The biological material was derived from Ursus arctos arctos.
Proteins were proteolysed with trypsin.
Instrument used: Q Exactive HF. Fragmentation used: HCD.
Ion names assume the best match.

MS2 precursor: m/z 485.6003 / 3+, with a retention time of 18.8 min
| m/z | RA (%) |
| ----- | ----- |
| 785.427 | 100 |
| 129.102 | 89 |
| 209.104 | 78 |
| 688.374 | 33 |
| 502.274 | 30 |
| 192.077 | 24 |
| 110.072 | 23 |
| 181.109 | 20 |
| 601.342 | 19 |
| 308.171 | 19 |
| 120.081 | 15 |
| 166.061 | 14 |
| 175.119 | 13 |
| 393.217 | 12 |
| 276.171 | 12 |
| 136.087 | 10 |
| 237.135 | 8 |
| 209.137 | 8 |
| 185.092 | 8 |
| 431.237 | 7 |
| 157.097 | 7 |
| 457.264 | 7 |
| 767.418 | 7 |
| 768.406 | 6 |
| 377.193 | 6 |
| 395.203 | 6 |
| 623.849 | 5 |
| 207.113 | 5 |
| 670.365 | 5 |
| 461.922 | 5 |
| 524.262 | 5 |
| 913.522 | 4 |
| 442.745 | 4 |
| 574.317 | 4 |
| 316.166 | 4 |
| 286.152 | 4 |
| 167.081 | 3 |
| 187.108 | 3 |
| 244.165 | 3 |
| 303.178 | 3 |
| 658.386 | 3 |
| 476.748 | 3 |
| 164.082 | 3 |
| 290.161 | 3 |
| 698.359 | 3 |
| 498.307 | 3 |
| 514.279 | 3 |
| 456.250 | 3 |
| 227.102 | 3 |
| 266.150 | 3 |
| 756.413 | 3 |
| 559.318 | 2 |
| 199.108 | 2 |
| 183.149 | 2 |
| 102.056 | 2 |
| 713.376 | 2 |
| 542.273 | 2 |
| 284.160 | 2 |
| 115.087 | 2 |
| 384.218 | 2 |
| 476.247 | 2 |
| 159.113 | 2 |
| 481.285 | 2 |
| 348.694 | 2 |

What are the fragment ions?
mz,ion
175.119,y1 +R
303.178,y2 +Q
431.237,y3 +Q
502.274,y4 +A
601.342,y5 +V
688.374,y6 +S
785.427,y7 +P
393.217,y7^2
913.522,y8 +K
457.264,y8^2
574.317,y10^2 +SF
623.849,y11^2 +V
461.922,y12^3 +H
209.104,b2 +AH
308.171,b3 +V
395.203,b4 +S
542.273,b5 +F
670.365,b6 +K
767.418,b7 +P
286.152,y2-NH3
768.406,y7-NH3
290.161,b3-H2O
377.193,b4-H2O
524.262,b5-H2O
181.109,a2
514.279,a5
157.097,int. PS-CO
159.113,int. VS-CO
167.081,int. PS-H2O
185.092,int. PS
187.108,int. VS
237.135,int. HV
266.150,int. PSV-H2O
276.171,int. FK
284.160,int. PSV
110.072,H immonium
120.081,F immonium

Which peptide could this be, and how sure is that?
{"AHVSFKPSVAQQR": "99%"}